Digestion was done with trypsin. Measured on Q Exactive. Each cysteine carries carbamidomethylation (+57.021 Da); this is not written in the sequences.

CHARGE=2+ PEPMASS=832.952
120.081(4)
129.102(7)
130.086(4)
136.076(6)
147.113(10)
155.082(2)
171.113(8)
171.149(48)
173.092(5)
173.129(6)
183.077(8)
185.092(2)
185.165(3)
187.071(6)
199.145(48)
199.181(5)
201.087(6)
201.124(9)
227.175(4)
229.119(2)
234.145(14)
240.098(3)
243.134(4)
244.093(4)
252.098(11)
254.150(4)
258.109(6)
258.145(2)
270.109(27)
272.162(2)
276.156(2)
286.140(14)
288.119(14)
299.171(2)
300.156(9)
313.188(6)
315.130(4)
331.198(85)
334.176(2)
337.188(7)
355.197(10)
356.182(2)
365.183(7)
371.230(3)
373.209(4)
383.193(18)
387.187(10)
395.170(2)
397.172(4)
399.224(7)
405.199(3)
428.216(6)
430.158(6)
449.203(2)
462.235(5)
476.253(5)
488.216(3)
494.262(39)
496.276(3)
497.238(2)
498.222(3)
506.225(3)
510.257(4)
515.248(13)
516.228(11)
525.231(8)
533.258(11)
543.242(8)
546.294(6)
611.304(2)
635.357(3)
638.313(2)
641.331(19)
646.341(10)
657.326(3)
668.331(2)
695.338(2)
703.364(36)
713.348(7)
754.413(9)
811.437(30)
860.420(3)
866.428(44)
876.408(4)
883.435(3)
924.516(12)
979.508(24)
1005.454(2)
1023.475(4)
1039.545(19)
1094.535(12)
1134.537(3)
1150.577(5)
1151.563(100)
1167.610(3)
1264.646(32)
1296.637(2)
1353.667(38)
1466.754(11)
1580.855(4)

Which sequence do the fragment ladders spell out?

With a charge of 2+, the precursor at m/z 832.952 amounts to 1663.889 Da as a neutral molecule.

Take water plus a proton (19.018) as the start and read the y series from the C-terminus:
y1 147.113: +128.095 = K
y2 234.145: +87.032 = S
y3 331.198: +97.053 = P
y4 494.262: +163.064 = Y
y5 641.331: +147.069 = F
y6 754.413: +113.082 = L/I
y7 811.437: +57.024 = G
y8 924.516: +113.079 = L/I
y9 1039.545: +115.029 = D
y10 1167.610: +128.065 = Q
y11 1296.637: +129.027 = E
y12 1353.667: +57.030 = G
y13 1466.754: +113.087 = L/I
Spacing between the final y ion and MH+: 198.14 = possibly V + V

What the steps support is [198.14 Da]LGEQDLGLFYPSK; they leave the rest open. L stands for leucine or isoleucine, which have the same mass.

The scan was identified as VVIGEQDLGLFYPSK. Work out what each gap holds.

- VV: calculated 198.137, observed 198.14
Whole peptide: calculated 1663.882 Da, measured 1663.889.

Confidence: high
Annotated peaks: y3 (331.198); a2 (171.149); b2 (199.145); y4 (494.262); y12 (1353.667); y7 (811.437); y5 (641.331); y9 (1039.545); y2 (234.145); int. DLG (286.140); y8 (924.516); y13 (1466.754); y1 (147.113); int. IGE (300.156); y6 (754.413); int. VIGE (399.224); y1-18 (129.102); y3-18 (313.188); int. GEQD (430.158); int. IGEQ (428.216); imm. Y (136.076); y4-18 (476.253); y10-17 (1150.577); int. GEQ (315.130); y1-17 (130.086); imm. F (120.081); y10 (1167.610); y12-18^2 (668.331); y11 (1296.637)
Likely interfering peptide: EASLLGDIYGLQEEK, 2+, precursor 832.92. Ions: b2 (201.087); y2 (276.156); b3 (288.119); y3 (405.199); y4 (533.258); y5 (646.341); y6 (703.364); y7 (866.428); y8 (979.508); y9 (1094.535); y10 (1151.563); y11 (1264.646)